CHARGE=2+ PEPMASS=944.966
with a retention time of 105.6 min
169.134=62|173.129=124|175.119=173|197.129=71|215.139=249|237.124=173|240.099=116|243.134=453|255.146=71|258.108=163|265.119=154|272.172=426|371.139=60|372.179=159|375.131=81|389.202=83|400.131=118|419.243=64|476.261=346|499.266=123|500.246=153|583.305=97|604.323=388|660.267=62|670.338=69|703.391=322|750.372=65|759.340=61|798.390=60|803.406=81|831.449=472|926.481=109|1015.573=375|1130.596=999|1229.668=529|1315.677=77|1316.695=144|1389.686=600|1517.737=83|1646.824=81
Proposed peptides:
1) LEEQC[Carbamidomethyl]VDALQVQGFPR [99%]
PTMs: carbamidomethylation on C5; Chemical formula: C81H129N23O27S; Monoisotopic mass: 1887.9149 Da; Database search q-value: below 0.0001; Precursor neutral mass: 1887.917 Da; Order not shown by the fragments: L1-E2, A8-L9
Identified fragments: 175.119 y1+, 215.139 a2+, 240.099 EQ-H2O internal, 243.134 b2+, 255.146 y2-NH3+, 258.108 EQ internal, 272.172 y2+, 372.179 b3+, 375.131 C[Carbamidomethyl]VD internal, 419.243 y3+, 476.261 y4+, 604.323 y5+, 660.267 b5+, 703.391 y6+, 750.372 y13-H2O++, 759.340 b6+, 831.449 y7+, 1015.573 y9+, 1130.596 y10+, 1229.668 y11+, 1389.686 y12+, 1517.737 y13+, 1646.824 y14+

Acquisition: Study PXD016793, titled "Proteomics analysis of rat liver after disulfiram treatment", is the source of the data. The sample derives from Rattus norvegicus. Liver homogenized in sodium deoxycholate buffer, reduced/alkylated (TCEP, chloroacetamide), trypsin digested, SDB-RPS StageTip cleanup; nanoLC C18 120 min gradient, Q Exactive HF-X DDA top20 HCD positive mode; MaxQuant LFQ. Sample details: strain: Sprague-Dawley; material: liver; treatment: none (standard diet alone); dose: 0 mg/kg body weight; medium: standard diet; time: 12 weeks. Protease: trypsin. Fragmentation technique: HCD.